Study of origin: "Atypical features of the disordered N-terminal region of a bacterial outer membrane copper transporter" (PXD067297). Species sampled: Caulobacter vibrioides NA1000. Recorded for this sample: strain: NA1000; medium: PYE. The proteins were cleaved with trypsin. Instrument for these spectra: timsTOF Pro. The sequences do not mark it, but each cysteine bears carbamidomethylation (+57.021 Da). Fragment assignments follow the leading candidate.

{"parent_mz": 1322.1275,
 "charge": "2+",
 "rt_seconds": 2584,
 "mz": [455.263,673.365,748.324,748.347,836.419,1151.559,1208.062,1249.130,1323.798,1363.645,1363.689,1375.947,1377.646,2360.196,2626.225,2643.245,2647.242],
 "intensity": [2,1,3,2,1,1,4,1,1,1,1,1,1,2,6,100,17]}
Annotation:
748.324 → y8
1377.646 → y14
455.263 → b5
673.365 → b7
836.419 → b8
1151.559 → b11
1363.645 → b13
2643.245 → precursor
Peptide: LNGAVFAYSIDDPQFSAVGGGSNSNR
Probability correct: 0.90
Chemical formula: C114H171N33O40 | Calculated monoisotopic mass: 2642.2361 Da | Precursor mass error: +1.6 ppm | Bonds covered: 7 of 25 | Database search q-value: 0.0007 | Organism: Caulobacter vibrioides | Residues whose order the peaks leave open: L1-V5, F6-A7, S9-D11, Q14-V18, G19-R26